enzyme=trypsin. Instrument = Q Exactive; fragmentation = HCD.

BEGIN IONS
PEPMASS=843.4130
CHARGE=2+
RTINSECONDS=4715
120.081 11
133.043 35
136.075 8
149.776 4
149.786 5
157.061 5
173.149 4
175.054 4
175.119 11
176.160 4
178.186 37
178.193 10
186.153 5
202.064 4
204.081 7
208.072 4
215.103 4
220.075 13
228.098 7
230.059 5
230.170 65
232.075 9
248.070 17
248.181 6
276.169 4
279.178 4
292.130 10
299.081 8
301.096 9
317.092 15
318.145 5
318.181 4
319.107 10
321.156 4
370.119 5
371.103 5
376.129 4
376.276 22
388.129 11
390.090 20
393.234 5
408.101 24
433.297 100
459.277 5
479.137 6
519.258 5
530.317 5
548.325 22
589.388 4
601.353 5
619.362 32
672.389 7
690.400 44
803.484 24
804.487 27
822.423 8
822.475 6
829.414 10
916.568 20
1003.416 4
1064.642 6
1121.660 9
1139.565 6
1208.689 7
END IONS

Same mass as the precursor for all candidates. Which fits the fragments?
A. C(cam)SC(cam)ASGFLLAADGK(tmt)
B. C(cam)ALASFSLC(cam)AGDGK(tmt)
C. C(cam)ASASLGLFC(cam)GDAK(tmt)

Option: A; peptide: C(cam)SC(cam)ASGFLLAADGK(tmt). Matched b and y ions stand at 10 for A, 4 for B and 4 for C.

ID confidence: 0.99
Ion assignments: 376.28 y1, 433.30 y2, 548.33 y3, 619.36 y4, 690.40 y5, 803.48 y6, 916.57 y7, 248.07 b2, 408.10 b3, 479.14 b4, 530.32 y3-H2O, 601.35 y4-H2O, 672.39 y5-H2O, 230.06 b2-H2O, 390.09 b3-H2O, 133.04 a1, 220.08 a2, 204.08 internal C(cam)A-CO, 232.08 internal C(cam)A, 292.13 internal SGF, 301.10 internal SC(cam)A-H2O, 318.18 internal GFL, 319.11 internal SC(cam)A, 376.13 internal C(cam)ASG, 120.08 imm. F, 230.17 intact tag